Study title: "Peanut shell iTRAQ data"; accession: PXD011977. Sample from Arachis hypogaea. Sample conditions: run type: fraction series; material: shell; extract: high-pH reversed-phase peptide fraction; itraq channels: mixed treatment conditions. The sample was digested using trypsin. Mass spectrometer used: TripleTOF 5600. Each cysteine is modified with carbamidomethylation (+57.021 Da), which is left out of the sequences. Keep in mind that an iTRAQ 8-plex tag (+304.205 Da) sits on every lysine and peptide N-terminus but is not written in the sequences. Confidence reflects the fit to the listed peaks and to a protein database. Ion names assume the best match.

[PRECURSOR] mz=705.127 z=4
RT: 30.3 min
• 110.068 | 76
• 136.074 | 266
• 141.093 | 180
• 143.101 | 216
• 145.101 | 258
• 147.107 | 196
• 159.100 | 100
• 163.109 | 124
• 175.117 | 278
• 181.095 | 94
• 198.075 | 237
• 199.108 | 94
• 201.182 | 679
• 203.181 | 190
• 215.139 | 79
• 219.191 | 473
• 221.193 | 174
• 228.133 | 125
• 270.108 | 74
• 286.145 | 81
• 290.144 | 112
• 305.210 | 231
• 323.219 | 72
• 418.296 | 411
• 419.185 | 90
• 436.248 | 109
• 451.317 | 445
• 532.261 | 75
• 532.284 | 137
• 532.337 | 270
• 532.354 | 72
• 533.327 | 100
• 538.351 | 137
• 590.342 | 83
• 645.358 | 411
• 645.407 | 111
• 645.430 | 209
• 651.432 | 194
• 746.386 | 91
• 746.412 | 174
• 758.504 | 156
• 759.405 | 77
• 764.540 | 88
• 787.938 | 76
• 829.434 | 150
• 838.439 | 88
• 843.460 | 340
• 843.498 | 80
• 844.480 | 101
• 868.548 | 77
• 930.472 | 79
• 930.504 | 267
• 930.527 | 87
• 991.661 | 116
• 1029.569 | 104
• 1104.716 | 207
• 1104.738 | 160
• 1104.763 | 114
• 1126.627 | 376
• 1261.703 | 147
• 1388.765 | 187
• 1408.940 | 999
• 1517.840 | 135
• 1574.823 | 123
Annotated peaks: 175.117 = y(1) +R, 290.144 = y(2) +D, 419.185 = y(3) +E, 532.261 = y(4) +I, 645.358 = y(5) +I, 746.412 = y(6) +T, 843.460 = y(7) +P, 930.504 = y(8) +S, 1029.569 = y(9) +V, 436.248 = b(1) +M, 868.548 = b(2) +K, 1126.627 = b(4) +EE, 1388.765 = b(6) +YV, 1517.840 = b(7) +E, 759.405 = b(7) 2+, 1574.823 = b(8) +G, 838.439 = b(9) 2+ +T, 829.434 = b(9)-H2O 2+, 136.074 = Imm-Y, 305.210 = cleaved tag
Best hit: MKEEYVEGTLVSPTIIEDR
Probability correct: 99%
Modifications: only the fixed ones; Molecular formula: C110[13C]14H205N29[15N]2O40S; Calculated mass: 2816.5091 Da; Matched intensity: 31%; Cleavages seen: 16 of 18; Measured neutral mass: 2816.479 Da; Order taken from the database: Y5-V6